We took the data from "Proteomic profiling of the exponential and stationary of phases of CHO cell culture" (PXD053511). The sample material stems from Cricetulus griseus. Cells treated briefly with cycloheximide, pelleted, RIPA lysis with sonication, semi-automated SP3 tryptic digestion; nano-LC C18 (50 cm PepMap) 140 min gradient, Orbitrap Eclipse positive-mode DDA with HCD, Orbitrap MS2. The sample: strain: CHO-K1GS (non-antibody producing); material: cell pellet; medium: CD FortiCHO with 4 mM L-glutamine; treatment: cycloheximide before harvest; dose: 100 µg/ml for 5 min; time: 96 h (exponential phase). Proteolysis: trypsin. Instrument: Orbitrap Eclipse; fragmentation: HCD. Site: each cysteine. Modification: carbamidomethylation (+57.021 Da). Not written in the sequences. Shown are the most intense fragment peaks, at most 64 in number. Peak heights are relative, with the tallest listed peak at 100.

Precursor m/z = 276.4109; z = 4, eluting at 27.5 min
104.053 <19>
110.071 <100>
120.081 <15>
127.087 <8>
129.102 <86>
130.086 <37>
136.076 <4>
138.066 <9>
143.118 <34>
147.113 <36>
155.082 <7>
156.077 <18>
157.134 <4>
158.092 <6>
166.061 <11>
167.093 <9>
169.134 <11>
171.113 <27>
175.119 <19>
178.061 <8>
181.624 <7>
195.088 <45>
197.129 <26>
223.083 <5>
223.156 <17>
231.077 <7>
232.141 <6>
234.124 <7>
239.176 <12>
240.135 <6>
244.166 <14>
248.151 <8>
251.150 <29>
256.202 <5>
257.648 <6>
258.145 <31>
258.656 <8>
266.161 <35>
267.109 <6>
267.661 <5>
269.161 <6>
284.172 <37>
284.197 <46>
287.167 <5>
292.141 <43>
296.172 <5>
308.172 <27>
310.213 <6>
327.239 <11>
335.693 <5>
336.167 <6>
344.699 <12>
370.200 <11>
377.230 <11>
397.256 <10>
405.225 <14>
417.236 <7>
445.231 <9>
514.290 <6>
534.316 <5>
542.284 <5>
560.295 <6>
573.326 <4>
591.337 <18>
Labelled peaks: Imm-M 104.053; Imm-H 110.071; y(1)-18 129.102; y(1)-17 130.086; a(2) 143.118; y(1) 147.113; b(2) 171.113; a(3) 256.202; y(2)-18 266.161; y(4)(2+) 267.661; y(2) 284.172; b(3) 284.197; internal PGH 292.141; y(5)(2+) 296.172; internal GHI 308.172; y(6)(2+) 344.699; y(3) 397.256; internal PGHI 405.225; internal GHIH 445.231; y(4) 534.316; internal PGHIH 542.284; y(5) 591.337
Match: IGIMPGHIHK
How sure: very high
Mods: none; Calculated monoisotopic mass: 1101.6117 Da; Error: +2.5 ppm; Bond coverage: 8 of 9; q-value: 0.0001; Protein: Succinate--CoA ligase [ADP/GDP-forming] subunit alpha, mitochondrial (Suclg1, A0A8C2LLF2); Taxon: Cricetulus griseus